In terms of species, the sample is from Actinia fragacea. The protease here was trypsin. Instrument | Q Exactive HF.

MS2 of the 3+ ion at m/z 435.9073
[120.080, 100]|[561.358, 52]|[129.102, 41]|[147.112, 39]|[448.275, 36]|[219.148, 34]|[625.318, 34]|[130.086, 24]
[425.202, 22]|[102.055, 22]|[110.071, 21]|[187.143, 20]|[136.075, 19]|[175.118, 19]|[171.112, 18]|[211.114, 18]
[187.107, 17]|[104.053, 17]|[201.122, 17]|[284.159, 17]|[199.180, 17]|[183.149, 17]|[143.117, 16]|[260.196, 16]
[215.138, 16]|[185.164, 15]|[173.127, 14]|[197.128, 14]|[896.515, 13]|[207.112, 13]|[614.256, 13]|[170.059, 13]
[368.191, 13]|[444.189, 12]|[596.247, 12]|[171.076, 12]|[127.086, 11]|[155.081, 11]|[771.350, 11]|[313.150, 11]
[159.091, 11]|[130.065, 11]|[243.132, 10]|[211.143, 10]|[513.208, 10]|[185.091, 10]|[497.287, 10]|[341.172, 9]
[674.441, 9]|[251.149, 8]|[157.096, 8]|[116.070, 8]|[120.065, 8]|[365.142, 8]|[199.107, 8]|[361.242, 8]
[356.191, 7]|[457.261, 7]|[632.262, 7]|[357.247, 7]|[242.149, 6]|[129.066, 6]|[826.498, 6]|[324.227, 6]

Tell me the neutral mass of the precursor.
Computed: 1304.700 Da. Method: (m/z − 1.00728) × 3.

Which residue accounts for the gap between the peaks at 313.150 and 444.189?
They sit 131.039 apart, and that matches methionine (M) (residue mass 131.040).

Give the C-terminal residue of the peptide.
Lysine (K).

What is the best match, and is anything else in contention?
{"PTGGMSTIISTLK": "almost certain"}

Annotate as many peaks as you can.
y1+ 147.112; y2+ 260.196; y3+ 361.242; y4+ 448.275; y5+ 561.358; y6+ 674.441; y9++ 497.287; b2+ 199.107; b4+ 313.150; b5+ 444.189; b7+ 632.262; y1-H2O+ 129.102; y1-NH3+ 130.086; b6-H2O+ 513.208; b7-H2O+ 614.256; a2+ 171.112; imm(M) 104.053

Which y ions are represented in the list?
y1, y2, y3, y4, y5, y6 and y9.

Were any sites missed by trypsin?
No missed sites.

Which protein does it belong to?
Amine oxidase (LOC116296883, A0A6P8HWT9, Actinia tenebrosa), residues 283 to 295.

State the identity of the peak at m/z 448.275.
The identity of the m/z 448.275 peak is y4+: the last 4 residues (STLK), charge 1+.